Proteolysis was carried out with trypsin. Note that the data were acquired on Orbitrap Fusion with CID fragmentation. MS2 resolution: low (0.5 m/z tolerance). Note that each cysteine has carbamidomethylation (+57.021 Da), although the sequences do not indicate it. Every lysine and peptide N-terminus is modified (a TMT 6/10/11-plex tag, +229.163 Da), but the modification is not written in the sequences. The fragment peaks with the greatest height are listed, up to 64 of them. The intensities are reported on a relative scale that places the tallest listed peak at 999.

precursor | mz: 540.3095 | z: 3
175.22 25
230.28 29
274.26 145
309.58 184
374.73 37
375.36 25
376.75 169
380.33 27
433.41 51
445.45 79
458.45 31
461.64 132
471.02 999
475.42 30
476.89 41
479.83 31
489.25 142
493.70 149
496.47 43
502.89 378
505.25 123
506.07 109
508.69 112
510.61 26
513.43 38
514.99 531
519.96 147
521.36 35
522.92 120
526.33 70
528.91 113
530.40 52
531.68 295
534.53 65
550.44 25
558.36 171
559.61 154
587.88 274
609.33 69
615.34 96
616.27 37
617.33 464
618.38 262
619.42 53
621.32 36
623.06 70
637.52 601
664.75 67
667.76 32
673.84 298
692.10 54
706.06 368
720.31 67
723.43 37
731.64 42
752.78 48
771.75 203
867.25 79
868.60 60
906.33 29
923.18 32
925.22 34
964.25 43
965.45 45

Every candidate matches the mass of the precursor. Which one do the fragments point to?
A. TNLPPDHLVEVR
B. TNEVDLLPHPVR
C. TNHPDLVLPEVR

It is A, TNLPPDHLVEVR.

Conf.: very high
Assignments:
175.22  y1
274.26  y2
615.34  y5
376.75  y6++
531.68  y9++
587.88  y10++
445.45  b2
558.36  b3
502.89  b7++
673.84  b10++
637.52  b4-H2O
493.70  b7-H2O++
530.40  a3
616.27  y5 M+1